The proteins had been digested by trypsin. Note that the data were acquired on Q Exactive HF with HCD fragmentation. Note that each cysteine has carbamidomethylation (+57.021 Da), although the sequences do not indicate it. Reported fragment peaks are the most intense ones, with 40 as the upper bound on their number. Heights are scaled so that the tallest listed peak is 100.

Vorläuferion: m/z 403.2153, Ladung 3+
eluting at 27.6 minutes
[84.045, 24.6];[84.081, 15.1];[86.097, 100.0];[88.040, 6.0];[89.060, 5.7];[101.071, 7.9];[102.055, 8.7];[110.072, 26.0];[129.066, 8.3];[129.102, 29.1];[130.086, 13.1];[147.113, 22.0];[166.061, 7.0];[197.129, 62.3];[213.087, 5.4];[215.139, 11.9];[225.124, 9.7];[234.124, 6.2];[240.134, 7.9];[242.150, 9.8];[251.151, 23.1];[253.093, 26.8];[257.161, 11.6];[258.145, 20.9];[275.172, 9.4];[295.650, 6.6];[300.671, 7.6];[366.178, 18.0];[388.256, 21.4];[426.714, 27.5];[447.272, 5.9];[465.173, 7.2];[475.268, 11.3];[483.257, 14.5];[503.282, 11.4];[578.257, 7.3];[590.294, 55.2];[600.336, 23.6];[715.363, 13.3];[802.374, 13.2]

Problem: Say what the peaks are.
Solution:
* 147.113 = y1 +K
* 275.172 = y2 +Q
* 388.256 = y3 +L
* 503.282 = y4 +D
* 600.336 = y5 +P
* 300.671 = y5++
* 715.363 = y6 +D
* 426.714 = y7++ +H
* 483.257 = y8++ +L
* 129.102 = y1-H2O
* 130.086 = y1-NH3
* 257.161 = y2-H2O
* 258.145 = y2-NH3
* 225.124 = b2-H2O
* 475.268 = b4-H2O
* 590.294 = b5-H2O
* 295.650 = b5-H2O++
* 802.374 = b7-H2O
* 102.055 = a1
* 215.139 = a2
* 213.087 = int DP
* 242.150 = int LQ
* 251.151 = int LH
* 253.093 = int HD
* 366.178 = int LHD
* 465.173 = int HDPD
* 84.045 = E-H2O immonium
* 84.081 = K-NH3 immonium
* 86.097 = L/I immonium
* 88.040 = D immonium
* 101.071 = Q immonium
* 110.072 = H immonium

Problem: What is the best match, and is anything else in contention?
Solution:
1. ELLHDPDLQK: 0.99

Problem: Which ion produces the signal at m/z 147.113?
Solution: m/z 147.113 is labelled y1, which refers to the last residue (K), charge 1+.

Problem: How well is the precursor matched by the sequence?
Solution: We calculate m/z 403.2154, so the error is -0.3 ppm.